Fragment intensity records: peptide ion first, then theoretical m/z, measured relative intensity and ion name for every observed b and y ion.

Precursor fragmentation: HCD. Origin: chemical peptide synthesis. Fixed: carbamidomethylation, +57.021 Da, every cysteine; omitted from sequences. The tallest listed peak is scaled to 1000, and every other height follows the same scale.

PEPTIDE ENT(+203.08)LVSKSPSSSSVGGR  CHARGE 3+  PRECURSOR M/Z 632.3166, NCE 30
833.411 1000 (y9)
920.443 950 (y10)
1135.570 870 (y12)
617.823 470 (y13++)
568.289 370 (y12++)
674.365 320 (y14++)
1234.639 300 (y13)
1048.538 270 (y11)
244.093 190 (b2)
562.294 140 (y6)
289.162 110 (y3)
475.262 110 (y5)
649.326 110 (y7)
524.773 100 (y11++)
388.230 80 (y4)
175.119 30 (y1)
417.209 30 (y9++)

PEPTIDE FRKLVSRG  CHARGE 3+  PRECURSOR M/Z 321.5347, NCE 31
319.172 1000 (y3)
418.241 960 (y4)
432.272 500 (b3)
304.177 160 (b2)
273.182 150 (b4++)
408.264 140 (y7++)
531.325 120 (y5)
545.356 80 (b4)
216.640 30 (b3++)
232.140 30 (y2)
209.624 20 (y4++)
322.716 10 (b5++)
659.420 10 (y6)

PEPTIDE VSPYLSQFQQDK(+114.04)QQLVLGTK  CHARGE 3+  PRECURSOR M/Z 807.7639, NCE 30
418.266 1000 (y4)
305.182 886 (y3)
988.034 773 (y16++)
931.492 728 (y15++)
1118.092 523 (y18++)
187.108 477 (b2)
517.334 477 (y5)
886.536 477 (y8)
758.477 454 (y7)
630.419 387 (y6)
823.947 364 (y13++)
1069.566 341 (y17++)
1243.700 239 (y10)
147.113 227 (y1)
248.160 159 (y2)
564.840 159 (y9++)
750.412 159 (y12++)
1371.759 148 (y11)
1128.674 136 (y9)
622.354 114 (y10++)
775.398 114 (b7)
887.976 102 (y14++)
1499.818 102 (y12)
1646.886 91 (y13)
560.308 68 (b5)
447.224 57 (b4)
686.383 57 (y11++)
1161.608 45 (y19++)

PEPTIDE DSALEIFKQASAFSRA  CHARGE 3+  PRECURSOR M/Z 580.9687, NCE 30
677.859 1000 (y12++)
638.326 881 (y6)
734.401 712 (y13++)
837.421 712 (y8)
709.363 627 (y7)
551.294 576 (y5)
274.103 525 (b3)
480.257 525 (y4)
556.796 491 (y10++)
613.338 491 (y11++)
769.920 491 (y14++)
483.262 458 (y9++)
203.066 339 (b2)
387.187 254 (b4)
333.188 237 (y3)
516.230 220 (b5)
965.516 220 (y9)
516.772 203 (b9++)
552.290 169 (b10++)
629.314 153 (b6)
1112.585 102 (y10)
1032.536 85 (b9)
240.632 68 (y4++)
246.156 68 (y2)
1103.573 68 (b10)

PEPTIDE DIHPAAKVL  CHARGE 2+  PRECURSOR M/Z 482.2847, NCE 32
366.177 1000 (b3)
368.229 980 (y7++)
598.392 650 (y6)
605.304 450 (b6)
733.399 350 (b7)
132.102 250 (y1)
231.170 220 (y2)
416.737 170 (b8++)
534.267 140 (b5)
359.265 70 (y3)
501.340 60 (y5)
735.451 40 (y7)

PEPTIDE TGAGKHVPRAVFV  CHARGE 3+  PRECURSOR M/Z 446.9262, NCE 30
537.812 1000 (b11++)
688.414 980 (y6)
611.346 790 (b12++)
118.086 470 (y1)
619.362 470 (y12++)
488.278 310 (b10++)
159.076 280 (b2)
590.851 250 (y11++)
265.155 200 (y2)
552.289 170 (b6)
591.361 170 (y5)
787.482 170 (y7)
924.541 130 (y8)
415.230 90 (b5)
462.774 90 (y8++)
651.357 80 (b7)
276.648 70 (b6++)
326.182 70 (b7++)
344.711 50 (y6++)
555.333 50 (y10++)
230.114 40 (b3)
287.135 40 (b4)
435.260 40 (y4)

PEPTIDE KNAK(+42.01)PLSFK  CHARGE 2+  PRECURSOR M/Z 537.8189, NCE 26
946.536 1000 (y8)
591.350 550 (y5)
832.493 460 (y7)
147.113 270 (y1)
928.525 190 (b8)
294.181 180 (y2)
484.288 170 (b4)
781.457 170 (b7)
381.213 140 (y3)
761.456 120 (y6)
694.425 110 (b6)
243.145 100 (b2)
473.771 100 (y8++)

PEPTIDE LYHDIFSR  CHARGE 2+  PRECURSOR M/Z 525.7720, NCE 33
387.698 1000 (y6++)
637.330 710 (y5)
774.389 440 (y6)
522.303 330 (y4)
469.230 210 (y7++)
395.200 140 (b6++)
409.219 120 (y3)
937.453 100 (y7)
529.241 80 (b4)
414.214 70 (b3)
789.393 60 (b6)
175.119 50 (y1)
642.325 30 (b5)

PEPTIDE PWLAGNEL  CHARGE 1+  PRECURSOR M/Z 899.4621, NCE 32
284.139 1000 (b2)
397.223 530 (b3)
468.261 180 (b4)
768.367 110 (b7)
525.282 90 (b5)
616.330 60 (y6)
639.325 60 (b6)
503.246 50 (y5)
432.209 40 (y4)
802.409 20 (y7)

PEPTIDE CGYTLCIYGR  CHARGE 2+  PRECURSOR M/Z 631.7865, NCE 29
882.450 1000 (y7)
668.318 770 (y5)
781.403 620 (y6)
218.059 540 (b2)
381.123 500 (b3)
1045.514 350 (y8)
395.204 290 (y3)
508.288 210 (y4)
1102.535 200 (y9)
232.140 170 (y2)
482.170 110 (b4)
175.119 80 (y1)
595.254 40 (b5)

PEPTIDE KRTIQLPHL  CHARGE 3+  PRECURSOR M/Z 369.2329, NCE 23
366.214 1000 (y3)
487.798 770 (b8++)
479.298 490 (y4)
269.161 390 (y2)
132.102 320 (y1)
489.298 280 (y8++)
419.269 230 (b7++)
607.356 230 (y5)
370.742 150 (b6++)
250.171 120 (b4++)
740.478 100 (b6)
499.335 80 (b4)
627.394 60 (b5)
304.182 40 (y5++)
183.610 30 (y3++)
411.248 30 (y7++)
240.152 20 (y4++)
386.251 20 (b3)
193.629 10 (b3++)
360.724 10 (y6++)
720.440 10 (y6)
821.488 10 (y7)

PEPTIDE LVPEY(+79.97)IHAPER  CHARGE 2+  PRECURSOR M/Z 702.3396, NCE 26
596.263 1000 (y9++)
1191.519 90 (y9)
213.160 30 (b2)
401.214 30 (y3)
472.251 20 (y4)
645.798 20 (y10++)
609.310 10 (y5)
965.424 10 (y7)

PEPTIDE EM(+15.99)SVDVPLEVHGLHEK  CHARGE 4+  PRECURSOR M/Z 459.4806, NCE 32
579.817 1000 (y10++)
386.880 690 (y10+++)
531.291 540 (y9++)
578.213 490 (b5)
583.320 410 (y5)
720.379 380 (y6)
948.490 290 (y8)
277.085 230 (b2)
819.447 220 (y7)
360.693 190 (y6++)
413.214 190 (y3)
410.227 170 (y7++)
147.113 160 (y1)
474.749 160 (y8++)
276.155 120 (y2)
1061.574 90 (y9)
364.117 80 (b3)
463.186 80 (b4)
520.279 70 (y14+++)
526.298 50 (y4)
677.281 50 (b6)
629.351 20 (y11++)